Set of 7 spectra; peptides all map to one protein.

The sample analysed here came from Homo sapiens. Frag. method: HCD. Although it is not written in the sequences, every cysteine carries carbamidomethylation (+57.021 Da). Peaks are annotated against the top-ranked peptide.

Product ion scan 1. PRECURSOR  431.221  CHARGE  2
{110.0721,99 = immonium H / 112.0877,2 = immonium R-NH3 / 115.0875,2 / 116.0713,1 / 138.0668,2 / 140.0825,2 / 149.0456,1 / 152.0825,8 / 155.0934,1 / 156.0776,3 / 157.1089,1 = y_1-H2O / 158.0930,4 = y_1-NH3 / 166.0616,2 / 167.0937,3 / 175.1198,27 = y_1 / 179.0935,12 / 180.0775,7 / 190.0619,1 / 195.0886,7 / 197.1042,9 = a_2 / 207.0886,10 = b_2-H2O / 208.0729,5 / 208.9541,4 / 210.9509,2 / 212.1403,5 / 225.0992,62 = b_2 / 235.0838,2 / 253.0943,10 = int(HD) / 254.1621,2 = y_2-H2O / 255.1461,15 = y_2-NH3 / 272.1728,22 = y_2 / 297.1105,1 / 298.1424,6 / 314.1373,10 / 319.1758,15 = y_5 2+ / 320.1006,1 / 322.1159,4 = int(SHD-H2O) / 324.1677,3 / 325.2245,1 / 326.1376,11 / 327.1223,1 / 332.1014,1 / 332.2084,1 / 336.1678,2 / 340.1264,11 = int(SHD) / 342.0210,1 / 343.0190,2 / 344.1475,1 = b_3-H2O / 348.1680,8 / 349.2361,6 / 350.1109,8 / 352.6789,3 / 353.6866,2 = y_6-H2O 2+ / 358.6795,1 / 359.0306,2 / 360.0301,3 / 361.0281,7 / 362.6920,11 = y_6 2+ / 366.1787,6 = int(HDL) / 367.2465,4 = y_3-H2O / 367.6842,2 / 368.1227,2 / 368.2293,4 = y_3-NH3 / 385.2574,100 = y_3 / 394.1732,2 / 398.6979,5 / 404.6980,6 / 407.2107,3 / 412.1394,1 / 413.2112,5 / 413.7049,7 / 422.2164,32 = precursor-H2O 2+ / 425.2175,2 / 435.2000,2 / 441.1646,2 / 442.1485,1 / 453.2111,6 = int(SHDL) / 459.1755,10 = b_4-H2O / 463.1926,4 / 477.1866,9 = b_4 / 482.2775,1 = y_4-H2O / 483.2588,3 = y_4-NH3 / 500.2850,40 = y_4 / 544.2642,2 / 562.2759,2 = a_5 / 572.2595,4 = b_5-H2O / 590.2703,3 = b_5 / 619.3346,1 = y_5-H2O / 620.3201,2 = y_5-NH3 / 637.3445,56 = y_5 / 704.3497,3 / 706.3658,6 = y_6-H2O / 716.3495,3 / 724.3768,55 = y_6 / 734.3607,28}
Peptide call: HSHDLPR
Confidence: 99%

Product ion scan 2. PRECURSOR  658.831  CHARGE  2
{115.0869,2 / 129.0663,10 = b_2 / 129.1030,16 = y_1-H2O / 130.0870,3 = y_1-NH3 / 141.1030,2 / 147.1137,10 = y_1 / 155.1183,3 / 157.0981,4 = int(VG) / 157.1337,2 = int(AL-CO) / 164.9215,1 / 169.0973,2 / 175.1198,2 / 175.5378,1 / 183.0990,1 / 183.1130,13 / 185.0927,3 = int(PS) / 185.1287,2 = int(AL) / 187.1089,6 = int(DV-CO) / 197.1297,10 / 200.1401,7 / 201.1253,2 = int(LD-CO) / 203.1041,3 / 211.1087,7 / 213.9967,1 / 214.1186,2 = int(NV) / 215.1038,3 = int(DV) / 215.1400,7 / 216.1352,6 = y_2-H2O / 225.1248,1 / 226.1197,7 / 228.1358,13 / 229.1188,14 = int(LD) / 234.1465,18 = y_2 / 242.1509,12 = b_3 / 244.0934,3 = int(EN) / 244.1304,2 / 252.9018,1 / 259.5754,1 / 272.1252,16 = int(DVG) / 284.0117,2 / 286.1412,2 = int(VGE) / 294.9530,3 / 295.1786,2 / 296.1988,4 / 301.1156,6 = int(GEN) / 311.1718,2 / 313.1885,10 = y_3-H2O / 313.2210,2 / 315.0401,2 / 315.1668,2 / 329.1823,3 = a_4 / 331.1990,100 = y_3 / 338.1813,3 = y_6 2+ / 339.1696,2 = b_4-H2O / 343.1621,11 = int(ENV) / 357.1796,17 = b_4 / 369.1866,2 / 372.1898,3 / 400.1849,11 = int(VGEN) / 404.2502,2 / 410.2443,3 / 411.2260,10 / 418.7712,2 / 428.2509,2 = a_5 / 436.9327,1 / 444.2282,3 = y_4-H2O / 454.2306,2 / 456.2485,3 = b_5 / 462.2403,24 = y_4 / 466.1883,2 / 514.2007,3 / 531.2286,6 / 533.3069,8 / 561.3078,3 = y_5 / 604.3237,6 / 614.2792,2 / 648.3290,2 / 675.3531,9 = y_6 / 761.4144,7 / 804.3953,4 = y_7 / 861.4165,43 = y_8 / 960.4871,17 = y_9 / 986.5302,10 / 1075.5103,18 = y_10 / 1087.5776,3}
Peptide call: GALDVGENVMPSK
Confidence: 99%

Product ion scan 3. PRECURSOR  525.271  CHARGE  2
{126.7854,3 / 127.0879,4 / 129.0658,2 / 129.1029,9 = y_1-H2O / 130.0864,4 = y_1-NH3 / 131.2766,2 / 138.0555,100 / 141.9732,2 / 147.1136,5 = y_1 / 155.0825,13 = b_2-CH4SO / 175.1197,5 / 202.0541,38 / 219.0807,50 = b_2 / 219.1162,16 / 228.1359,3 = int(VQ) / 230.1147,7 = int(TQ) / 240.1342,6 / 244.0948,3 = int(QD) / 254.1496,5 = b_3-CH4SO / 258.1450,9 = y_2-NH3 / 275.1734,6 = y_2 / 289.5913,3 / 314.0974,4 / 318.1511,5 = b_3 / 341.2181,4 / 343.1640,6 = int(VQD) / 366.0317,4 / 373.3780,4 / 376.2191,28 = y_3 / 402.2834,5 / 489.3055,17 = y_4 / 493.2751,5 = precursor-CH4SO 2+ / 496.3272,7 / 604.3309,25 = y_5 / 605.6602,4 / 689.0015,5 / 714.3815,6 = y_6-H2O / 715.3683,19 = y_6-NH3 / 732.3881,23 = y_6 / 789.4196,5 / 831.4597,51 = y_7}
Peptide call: AM[+15.9949]VQDITQK
Confidence: 99%

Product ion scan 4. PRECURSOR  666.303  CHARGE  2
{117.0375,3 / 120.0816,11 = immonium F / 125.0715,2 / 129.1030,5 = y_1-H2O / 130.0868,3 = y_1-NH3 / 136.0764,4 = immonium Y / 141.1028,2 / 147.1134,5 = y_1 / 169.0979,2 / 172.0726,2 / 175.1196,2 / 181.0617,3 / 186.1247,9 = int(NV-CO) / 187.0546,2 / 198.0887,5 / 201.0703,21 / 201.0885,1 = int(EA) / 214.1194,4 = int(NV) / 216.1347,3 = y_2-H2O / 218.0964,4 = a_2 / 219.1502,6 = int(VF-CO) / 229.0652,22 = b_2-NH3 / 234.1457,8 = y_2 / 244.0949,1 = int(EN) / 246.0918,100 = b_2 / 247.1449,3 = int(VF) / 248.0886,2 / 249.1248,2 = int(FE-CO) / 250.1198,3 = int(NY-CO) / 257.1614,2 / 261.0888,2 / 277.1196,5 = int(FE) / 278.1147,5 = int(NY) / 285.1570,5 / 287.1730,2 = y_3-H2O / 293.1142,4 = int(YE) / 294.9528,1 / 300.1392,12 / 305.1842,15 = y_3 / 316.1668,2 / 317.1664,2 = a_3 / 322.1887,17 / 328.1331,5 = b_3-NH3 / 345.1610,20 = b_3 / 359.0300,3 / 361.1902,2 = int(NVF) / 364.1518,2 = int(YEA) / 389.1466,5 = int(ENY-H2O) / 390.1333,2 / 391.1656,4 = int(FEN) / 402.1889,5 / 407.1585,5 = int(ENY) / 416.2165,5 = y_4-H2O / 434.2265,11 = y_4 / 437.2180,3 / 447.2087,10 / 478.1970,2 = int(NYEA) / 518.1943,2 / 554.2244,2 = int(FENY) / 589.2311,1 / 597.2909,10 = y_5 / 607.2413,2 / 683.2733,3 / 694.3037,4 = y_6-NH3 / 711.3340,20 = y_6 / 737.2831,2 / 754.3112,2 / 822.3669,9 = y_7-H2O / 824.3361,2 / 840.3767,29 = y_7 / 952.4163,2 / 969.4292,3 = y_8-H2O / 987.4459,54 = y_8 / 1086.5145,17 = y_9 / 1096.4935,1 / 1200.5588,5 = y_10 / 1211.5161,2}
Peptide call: MNVFENYEASK
Confidence: 99%

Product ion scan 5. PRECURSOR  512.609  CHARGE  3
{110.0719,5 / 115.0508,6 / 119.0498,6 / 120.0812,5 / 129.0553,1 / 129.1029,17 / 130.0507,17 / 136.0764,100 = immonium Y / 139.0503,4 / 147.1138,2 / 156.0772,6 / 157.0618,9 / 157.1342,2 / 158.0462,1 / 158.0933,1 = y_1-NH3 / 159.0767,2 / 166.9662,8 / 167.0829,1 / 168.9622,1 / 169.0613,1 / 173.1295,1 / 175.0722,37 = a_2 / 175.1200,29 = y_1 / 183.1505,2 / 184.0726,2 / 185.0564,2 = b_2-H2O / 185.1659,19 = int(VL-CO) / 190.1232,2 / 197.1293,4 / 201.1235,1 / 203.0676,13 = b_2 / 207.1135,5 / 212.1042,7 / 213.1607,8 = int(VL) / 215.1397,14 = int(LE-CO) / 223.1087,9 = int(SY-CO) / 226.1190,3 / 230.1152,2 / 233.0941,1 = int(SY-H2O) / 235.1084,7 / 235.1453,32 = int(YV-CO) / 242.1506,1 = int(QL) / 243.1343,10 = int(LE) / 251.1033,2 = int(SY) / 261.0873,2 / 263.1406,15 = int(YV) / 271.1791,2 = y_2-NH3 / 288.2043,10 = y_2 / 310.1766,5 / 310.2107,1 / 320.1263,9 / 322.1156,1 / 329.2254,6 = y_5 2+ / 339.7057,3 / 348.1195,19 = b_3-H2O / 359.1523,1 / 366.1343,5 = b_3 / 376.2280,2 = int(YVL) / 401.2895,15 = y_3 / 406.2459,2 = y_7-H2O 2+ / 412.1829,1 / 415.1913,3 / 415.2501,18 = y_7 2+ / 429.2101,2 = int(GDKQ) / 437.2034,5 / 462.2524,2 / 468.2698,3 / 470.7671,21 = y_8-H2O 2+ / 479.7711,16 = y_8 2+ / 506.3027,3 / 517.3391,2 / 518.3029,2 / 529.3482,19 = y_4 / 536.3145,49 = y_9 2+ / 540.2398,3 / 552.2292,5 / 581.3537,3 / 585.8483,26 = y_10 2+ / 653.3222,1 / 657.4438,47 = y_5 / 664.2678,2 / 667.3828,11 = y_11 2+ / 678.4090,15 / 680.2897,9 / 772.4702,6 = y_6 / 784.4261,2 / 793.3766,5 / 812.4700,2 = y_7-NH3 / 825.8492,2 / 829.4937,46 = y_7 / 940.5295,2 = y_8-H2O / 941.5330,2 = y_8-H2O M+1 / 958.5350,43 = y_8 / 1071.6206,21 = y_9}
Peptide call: DSYVLEGDKQLIR
Confidence: 99%

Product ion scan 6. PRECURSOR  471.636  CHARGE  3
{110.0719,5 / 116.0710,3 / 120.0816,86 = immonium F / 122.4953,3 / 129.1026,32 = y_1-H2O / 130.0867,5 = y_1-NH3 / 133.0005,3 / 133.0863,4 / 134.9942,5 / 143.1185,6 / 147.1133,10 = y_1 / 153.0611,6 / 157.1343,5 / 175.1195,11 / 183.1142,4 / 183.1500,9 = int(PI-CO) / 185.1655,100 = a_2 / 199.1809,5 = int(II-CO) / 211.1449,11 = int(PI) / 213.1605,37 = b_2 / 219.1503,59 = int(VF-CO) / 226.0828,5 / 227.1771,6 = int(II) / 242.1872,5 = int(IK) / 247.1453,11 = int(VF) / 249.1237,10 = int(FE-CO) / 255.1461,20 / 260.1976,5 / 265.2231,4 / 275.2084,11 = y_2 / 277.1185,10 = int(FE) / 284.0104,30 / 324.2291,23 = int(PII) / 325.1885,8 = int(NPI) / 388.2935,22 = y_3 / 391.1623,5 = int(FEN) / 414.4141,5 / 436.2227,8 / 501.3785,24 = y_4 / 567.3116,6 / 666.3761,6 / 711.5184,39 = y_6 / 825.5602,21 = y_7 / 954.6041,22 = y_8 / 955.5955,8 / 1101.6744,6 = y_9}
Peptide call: VIVFENPIIIKK
Confidence: 99%

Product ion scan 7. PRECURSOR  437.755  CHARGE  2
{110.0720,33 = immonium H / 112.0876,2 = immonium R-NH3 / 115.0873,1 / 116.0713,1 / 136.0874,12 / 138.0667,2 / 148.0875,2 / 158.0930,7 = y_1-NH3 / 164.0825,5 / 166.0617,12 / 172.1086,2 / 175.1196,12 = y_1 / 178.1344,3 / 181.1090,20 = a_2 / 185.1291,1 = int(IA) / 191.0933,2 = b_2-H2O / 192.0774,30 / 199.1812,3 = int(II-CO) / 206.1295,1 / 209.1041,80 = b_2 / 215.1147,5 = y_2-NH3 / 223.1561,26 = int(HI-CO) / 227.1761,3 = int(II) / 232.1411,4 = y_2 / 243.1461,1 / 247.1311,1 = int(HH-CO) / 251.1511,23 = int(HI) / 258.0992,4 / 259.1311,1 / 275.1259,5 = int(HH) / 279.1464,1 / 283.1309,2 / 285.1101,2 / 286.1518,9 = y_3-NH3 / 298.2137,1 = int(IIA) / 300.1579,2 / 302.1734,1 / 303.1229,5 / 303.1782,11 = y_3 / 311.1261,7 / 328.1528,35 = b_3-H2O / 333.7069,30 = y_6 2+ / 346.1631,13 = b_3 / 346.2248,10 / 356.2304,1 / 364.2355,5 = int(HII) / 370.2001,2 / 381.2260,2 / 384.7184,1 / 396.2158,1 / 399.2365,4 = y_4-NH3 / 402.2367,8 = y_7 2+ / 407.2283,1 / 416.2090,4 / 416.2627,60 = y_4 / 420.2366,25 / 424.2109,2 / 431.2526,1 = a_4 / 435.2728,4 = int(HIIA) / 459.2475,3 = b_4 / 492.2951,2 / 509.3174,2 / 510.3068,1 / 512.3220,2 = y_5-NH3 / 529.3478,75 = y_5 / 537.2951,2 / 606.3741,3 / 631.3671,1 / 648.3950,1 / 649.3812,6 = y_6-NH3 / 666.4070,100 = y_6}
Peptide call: AHHIIAGR
Confidence: 99%

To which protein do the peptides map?
Alpha-1,3-mannosyl-glycoprotein 4-beta-N-acetylglucosaminyltransferase C (MGAT4C, Q9UBM8).

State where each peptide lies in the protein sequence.
DSYVLEGDKQLIR (45-57), AMVQDITQK (151-159), AHHIIAGR (161-168), HSHDLPR (265-271), MNVFENYEASK (349-359), VIVFENPIIIKK (380-391), GALDVGENVMPSK (409-421).

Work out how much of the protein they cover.
Residue count: 73 covered of 478 total (15%).